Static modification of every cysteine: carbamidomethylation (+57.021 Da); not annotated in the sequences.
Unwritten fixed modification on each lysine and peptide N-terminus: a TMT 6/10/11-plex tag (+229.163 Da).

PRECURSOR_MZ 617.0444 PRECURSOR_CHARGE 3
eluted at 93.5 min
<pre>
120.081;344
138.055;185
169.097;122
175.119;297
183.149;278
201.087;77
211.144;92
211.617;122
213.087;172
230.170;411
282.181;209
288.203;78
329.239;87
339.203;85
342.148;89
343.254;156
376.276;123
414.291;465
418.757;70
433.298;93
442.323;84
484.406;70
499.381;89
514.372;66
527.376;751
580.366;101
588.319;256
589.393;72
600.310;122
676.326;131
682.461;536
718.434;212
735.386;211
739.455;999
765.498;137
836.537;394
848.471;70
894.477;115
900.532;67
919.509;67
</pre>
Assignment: LAIPDPIAM[Oxidation]PALLLR
Est. probability: 0.99
Other contenders: none close
Molecular formula: C83[13C]4H150N19[15N]O21S; Mass error: +0.2 ppm; Bonds covered: 9 of 14; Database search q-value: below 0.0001; Organism: Synechococcus elongatus; Precursor neutral mass: 1848.111 Da
Fragment matches: b5+ = 739.455 | b3+ = 527.376 | y6+ = 682.461 | b2+ = 414.291 | intact tag = 230.170 | y8-CH4SO+ = 836.537 | y1+ = 175.119 | internal IP-CO = 183.149 | internal AIP = 282.181 | internal PD = 213.087 | b1+ = 343.254 | y7-CH4SO+ = 765.498 | internal PA = 169.097 | internal IP = 211.144 | a3+ = 499.381 | y2+ = 288.203 | y8+ = 900.532 | y4+ = 514.372

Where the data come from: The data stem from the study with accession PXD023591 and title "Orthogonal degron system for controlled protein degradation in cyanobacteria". In terms of species, the sample is from Synechococcus elongatus PCC 7942 = FACHB-805. The sample: strain: PCC 7942; method: TMT labelling, nanoLC-MS/MS Q Exactive HF-X, HCD DDA; mixed conditions: uninduced, 2 h induced, 4 h induced degron system (3 replicates each). Protease: trypsin.